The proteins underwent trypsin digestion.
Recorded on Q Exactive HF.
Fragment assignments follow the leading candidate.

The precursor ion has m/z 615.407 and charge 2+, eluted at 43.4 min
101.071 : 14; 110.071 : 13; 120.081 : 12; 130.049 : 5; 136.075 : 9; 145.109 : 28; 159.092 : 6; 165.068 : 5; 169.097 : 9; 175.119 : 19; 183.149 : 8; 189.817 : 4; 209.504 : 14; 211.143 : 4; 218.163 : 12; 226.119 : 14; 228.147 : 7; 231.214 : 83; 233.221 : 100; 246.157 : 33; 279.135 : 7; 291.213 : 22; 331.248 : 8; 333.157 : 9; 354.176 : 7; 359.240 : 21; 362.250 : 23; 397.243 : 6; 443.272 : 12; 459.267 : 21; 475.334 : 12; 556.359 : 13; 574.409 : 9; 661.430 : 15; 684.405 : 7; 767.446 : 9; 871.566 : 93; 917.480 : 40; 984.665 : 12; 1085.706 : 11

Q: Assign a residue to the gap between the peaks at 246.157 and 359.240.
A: The peaks are 113.083 apart, matching leucine or isoleucine (L/I) with residue mass 113.084.

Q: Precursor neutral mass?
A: Mass (neutral) 1228.799 Da, computed as (m/z − 1.00728) × 2.

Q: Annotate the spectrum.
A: 145.109 (intact tag); 218.163 (a1); 246.157 (b1); 291.213 (y1); 331.248 (a2); 359.240 (b2); 362.250 (y2); 397.243 (internal PLSV); 475.334 (y3); 574.409 (y4); 661.430 (y5); 871.566 (y7); 984.665 (y8)

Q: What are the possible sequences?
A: (itraq4)-TIPLSVIAK(itraq4) (high, 99%)

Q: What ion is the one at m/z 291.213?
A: The ion observed at m/z 291.213 is y1. It represents the last residue (K), charge 1+.

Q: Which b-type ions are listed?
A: b1 and b2.

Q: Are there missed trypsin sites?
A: No.